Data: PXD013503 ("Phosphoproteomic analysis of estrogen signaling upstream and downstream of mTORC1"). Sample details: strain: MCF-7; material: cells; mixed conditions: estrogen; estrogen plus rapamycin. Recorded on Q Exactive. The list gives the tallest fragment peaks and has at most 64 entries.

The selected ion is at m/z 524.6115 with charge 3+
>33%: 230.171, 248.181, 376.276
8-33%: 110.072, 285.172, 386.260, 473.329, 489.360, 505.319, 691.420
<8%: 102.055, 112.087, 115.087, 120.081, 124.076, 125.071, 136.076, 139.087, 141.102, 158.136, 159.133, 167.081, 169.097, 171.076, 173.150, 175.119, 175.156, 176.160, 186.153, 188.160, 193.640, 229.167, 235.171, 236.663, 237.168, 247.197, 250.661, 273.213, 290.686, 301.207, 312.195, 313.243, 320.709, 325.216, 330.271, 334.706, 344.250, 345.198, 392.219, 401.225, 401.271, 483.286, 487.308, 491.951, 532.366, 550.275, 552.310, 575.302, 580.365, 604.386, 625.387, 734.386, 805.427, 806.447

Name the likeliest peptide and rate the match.
[TMT6plex]-RNS[Phospho]VDSDLK[TMT6plex]
Reliability: 99%

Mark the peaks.
376.276 is y1, 489.360 is y2, 604.386 is y3, 691.420 is y4, 806.447 is y5, 193.640 is b1²⁺, 250.661 is b2²⁺, 483.286 is b2-NH3, 285.172 is b3-H3PO4²⁺, 334.706 is b4-H3PO4²⁺, 392.219 is b5-H3PO4²⁺, 491.951 is parent-H3PO4³⁺, 112.087 is R-NH3 immonium, 230.171 is intact tag